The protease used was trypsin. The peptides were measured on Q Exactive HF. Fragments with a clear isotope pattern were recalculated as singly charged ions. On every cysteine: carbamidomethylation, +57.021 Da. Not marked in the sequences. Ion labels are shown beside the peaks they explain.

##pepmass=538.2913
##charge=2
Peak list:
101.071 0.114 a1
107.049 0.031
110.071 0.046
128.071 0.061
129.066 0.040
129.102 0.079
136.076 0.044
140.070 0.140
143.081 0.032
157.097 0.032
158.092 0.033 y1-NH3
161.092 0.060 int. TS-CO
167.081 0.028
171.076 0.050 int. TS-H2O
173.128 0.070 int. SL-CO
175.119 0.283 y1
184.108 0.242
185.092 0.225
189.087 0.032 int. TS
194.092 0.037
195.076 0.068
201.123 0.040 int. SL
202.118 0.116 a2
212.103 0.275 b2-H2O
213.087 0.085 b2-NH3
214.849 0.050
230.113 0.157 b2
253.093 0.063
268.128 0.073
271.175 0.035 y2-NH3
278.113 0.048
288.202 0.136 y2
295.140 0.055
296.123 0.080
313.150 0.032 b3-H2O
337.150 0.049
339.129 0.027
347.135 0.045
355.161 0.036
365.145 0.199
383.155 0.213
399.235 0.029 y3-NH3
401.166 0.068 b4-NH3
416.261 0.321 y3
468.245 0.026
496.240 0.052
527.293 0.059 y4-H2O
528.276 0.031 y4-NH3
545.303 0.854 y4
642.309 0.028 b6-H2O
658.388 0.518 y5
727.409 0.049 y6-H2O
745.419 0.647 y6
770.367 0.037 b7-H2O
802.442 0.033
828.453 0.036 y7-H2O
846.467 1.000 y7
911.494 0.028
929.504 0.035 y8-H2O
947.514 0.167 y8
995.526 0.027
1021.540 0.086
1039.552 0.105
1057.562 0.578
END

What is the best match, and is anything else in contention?
QTTSLEQIR, 99%